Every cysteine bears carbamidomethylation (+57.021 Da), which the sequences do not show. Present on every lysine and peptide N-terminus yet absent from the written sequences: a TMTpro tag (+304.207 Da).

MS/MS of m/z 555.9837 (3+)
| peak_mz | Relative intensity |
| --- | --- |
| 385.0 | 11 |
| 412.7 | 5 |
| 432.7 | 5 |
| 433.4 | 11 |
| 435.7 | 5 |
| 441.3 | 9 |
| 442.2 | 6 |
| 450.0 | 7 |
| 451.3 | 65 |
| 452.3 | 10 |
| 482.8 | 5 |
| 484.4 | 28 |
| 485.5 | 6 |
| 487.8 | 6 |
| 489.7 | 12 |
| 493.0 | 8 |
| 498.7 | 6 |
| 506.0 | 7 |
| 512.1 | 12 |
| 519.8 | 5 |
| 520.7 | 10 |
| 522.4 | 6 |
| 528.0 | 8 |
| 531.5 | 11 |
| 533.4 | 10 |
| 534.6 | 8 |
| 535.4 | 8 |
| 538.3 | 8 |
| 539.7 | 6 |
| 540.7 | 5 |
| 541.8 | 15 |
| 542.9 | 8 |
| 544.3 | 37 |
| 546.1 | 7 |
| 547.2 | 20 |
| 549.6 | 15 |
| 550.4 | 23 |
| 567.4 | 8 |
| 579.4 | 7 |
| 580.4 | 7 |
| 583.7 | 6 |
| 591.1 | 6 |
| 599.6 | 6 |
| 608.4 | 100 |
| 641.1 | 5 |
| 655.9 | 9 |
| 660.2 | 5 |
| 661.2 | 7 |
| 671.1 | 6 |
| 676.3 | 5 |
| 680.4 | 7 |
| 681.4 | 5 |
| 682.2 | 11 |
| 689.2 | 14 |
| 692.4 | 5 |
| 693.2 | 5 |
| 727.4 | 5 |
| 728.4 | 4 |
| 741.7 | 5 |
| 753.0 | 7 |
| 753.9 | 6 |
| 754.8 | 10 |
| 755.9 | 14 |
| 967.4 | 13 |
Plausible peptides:
  YTESISMVK | 99%
Modified residues: only the fixed ones
Molecular formula: C62[13C]14H126N12[15N]4O22S
Calculated monoisotopic mass: 1664.9304 Da
Precursor error: -0.7 ppm
Precursor neutral mass: 1664.929 Da
Residues the ladder does not order: Y1-T2, E3-I5, S6-M7
Annotated peaks: 608.4 b8^2 | 451.3 y1 | 550.4 y2 | 549.6 y7^2 | 385.0 y4^2 | 452.3 y1 isotope | 533.4 y2-NH3 | 680.4 b3-H2O

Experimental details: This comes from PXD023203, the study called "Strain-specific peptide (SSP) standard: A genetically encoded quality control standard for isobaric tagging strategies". Species of origin: Mus musculus. Recorded for this sample: material: liver; mixed channels: liver from 8 mouse strains (129S1/SvImJ, A/J, C57BL/6J, CAST/EiJ, NOD/ShiLtJ, NZO/HlLtJ, PWK/PhJ, WSB/EiJ). The digestion used trypsin. The spectra come from Orbitrap Eclipse, and fragmentation was by CID. MS2 resolution: low (0.5 m/z tolerance).